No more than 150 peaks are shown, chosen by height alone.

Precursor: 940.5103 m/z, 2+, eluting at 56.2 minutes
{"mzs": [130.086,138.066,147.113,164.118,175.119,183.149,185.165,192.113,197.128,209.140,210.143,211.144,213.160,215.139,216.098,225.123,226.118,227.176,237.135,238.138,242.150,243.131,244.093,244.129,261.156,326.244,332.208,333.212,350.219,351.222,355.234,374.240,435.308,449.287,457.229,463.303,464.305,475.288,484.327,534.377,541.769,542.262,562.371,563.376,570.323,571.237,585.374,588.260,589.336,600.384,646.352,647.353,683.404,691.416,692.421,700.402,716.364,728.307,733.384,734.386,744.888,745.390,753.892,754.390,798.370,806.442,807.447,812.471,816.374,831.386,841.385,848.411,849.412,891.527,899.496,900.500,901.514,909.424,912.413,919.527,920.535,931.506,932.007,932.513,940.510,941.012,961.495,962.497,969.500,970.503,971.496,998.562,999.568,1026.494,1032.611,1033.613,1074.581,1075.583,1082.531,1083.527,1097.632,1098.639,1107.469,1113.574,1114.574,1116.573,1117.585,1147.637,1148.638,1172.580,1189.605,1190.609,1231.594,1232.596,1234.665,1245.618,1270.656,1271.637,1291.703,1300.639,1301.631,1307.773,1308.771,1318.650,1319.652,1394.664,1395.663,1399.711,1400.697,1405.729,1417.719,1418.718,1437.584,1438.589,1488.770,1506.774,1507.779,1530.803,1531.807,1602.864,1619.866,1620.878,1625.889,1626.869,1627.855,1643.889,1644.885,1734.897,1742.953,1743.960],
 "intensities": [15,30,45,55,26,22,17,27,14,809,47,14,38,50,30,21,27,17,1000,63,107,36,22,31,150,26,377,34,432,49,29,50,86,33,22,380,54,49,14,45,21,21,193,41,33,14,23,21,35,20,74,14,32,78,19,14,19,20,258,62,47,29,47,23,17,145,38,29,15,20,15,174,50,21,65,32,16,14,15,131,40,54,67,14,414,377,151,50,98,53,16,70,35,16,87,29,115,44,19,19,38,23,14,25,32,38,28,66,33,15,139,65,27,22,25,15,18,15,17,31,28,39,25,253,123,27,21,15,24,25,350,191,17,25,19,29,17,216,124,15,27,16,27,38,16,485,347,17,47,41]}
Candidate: HVLIVEDIIDSGNTLNK 99%
PTMs: none
Theoretical neutral mass: 1879.0051 Da
Intensity explained: 85%
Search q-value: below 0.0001
Observed mass: 1879.006 Da
Explained peaks: b2+ 237.14 | a2+ 209.14 | y15+ 1643.89 | b3+ 350.22 | parent++ 940.51 | b4+ 463.30 | b3-H2O+ 332.21 | parent++ isotope 941.01 | y13+ 1417.72 | y15+ isotope 1644.89 | y7+ 733.38 | y12+ 1318.65 | y14+ 1530.80 | b5+ 562.37 | y13+ isotope 1418.72 | y8+ 848.41 | y9+ 961.50 | y2+ 261.16 | b7+ 806.44 | y11+ 1189.61 | b8+ 919.53 | y14+ isotope 1531.81 | y12+ isotope 1319.65 | y10+ 1074.58 | b9+ 1032.61 | a4+ 435.31 | b6+ 691.42 | y6+ 646.35 | parent-H2O++ isotope 932.01 | b10+ 1147.64 | y11+ isotope 1190.61 | b2+ isotope 238.14 | y7+ isotope 734.39 | parent-H2O++ 931.51 | b4+ isotope 464.31 | y3+ 374.24 | y8+ isotope 849.41 | y9+ isotope 962.50 | TL internal 215.14 | b3+ isotope 351.22 | y4+ 475.29 | a2+ isotope 210.14 | b14++ 753.89 | y16+ 1742.95 | b14-H2O++ 744.89 | y1+ 147.11 | a5+ 534.38 | y10+ isotope 1075.58 | y16+ isotope 1743.96 | b5+ isotope 563.38 | b8+ isotope 920.54 | VL internal 213.16 | y15-NH3+ 1626.87 | b7+ isotope 807.45 | y5+ 589.34 | b3-H2O+ isotope 333.21 | b10+ isotope 1148.64 | y2-NH3+ 244.13 | y12-H2O+ 1300.64 | NT internal 216.10 | b14+ 1506.77 | b14-H2O++ isotope 745.39 | b9+ isotope 1033.61 | y12-H2O+ isotope 1301.63 | y15-H2O+ 1625.89 | b15+ 1619.87 | VLI internal 326.24 | b13+ 1405.73 | b11+ 1234.67 | y13-NH3+ 1400.70 | b14++ isotope 754.39 | IVED internal 457.23 | a8+ 891.53 | y8-NH3+ 831.39 | y7-NH3+ 716.36 | b14-H2O+ 1488.77 | b6+ isotope 692.42 | LI internal 227.18 | b14+ isotope 1507.78 | VL-CO internal 185.17 | y15-NH3+ isotope 1627.86 | b15+ isotope 1620.88 | y1-NH3+ 130.09 | y11-NH3+ 1172.58 | y13-H2O+ 1399.71 | parent-H2O++ 2nd isotope 932.51 | y6+ isotope 647.35 | TL-H2O internal 197.13 | a2+ 2nd isotope 211.14

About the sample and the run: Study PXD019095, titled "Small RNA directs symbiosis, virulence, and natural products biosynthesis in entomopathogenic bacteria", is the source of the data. The material is from Photorhabdus laumondii. Protein digestion was performed with trypsin. Measurements were performed with Q Exactive as the instrument.